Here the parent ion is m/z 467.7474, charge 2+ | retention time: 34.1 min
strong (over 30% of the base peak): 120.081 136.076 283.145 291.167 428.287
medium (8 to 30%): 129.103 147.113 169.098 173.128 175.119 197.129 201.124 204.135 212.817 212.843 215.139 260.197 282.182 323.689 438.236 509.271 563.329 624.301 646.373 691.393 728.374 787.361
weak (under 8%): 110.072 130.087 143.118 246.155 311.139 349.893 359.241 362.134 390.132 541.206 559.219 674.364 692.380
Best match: EDYVPALK (confidence 0.90)
Mods: none; Elemental formula: C43H67N9O14; Share of listed intensity explained: 28%; Protein: Superkiller complex protein 3 (skic3, E7F2R1); Measured neutral mass: 933.480 Da; Order not fixed by the main ion series: E1-V4, P5-A6
Peak annotations:
* 136.076 = Y immonium
* 428.287 = y4
* 129.103 = y1-18
* 147.113 = y1
* 260.197 = y2
* 282.182 = internal PAL
* 130.087 = y1-17
* 390.132 = b3-18

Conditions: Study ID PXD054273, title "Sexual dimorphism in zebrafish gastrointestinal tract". Source organism: Danio rerio. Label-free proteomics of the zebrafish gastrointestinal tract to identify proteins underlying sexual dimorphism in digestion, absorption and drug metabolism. Sample conditions: material: gastrointestinal tract. Proteolysis was carried out with trypsin. Spectra were acquired by HCD fragmentation; the instrument was Q Exactive HF.